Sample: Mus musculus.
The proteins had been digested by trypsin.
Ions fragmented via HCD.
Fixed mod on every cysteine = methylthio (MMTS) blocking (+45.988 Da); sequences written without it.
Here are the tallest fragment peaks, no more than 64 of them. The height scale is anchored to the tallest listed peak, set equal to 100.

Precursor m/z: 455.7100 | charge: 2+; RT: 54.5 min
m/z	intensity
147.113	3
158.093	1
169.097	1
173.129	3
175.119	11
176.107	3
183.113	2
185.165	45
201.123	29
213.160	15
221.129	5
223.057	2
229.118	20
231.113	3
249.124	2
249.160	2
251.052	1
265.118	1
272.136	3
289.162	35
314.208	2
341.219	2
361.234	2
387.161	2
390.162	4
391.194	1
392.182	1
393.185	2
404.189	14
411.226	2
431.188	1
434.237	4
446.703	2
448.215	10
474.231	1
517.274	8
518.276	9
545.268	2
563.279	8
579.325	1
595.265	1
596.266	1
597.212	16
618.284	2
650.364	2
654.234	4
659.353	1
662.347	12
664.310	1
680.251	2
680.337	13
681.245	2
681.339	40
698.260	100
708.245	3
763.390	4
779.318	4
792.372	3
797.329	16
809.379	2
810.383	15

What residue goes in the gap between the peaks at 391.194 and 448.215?
It works out to 57.021, which fits glycine (G) (residue mass 57.021).

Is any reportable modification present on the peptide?
No.

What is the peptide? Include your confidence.
#1 IVTCGTDR (0.99)

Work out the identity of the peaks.
y1-NH3 at 158.093; internal VT-CO at 173.129; y1 at 175.119; internal VT-H2O at 183.113; a2 at 185.165; internal VT at 201.123; b2 at 213.160; internal TC-CO at 223.057; internal TC at 251.052; y2-H2O at 272.136; b3 at 314.208; y7-H2O++ at 390.162; y3 at 391.194; y4-NH3 at 431.188; parent-H2O++ at 446.703; y4 at 448.215; y5 at 597.212; y6-H2O at 680.251; y6 at 698.260; y7-H2O at 779.318; y7 at 797.329

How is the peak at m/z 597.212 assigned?
At m/z 597.212: y5, corresponding to the last 5 residues (CGTDR), charge 1+.

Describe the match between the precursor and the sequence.
A theoretical m/z of 455.7097 puts the error at +0.7 ppm.

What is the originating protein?
Actin-related protein 2/3 complex subunit 1B (Arpc1b, Q9WV32), residues 67 to 74.

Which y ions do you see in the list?
y1, y3, y4, y5, y6 and y7.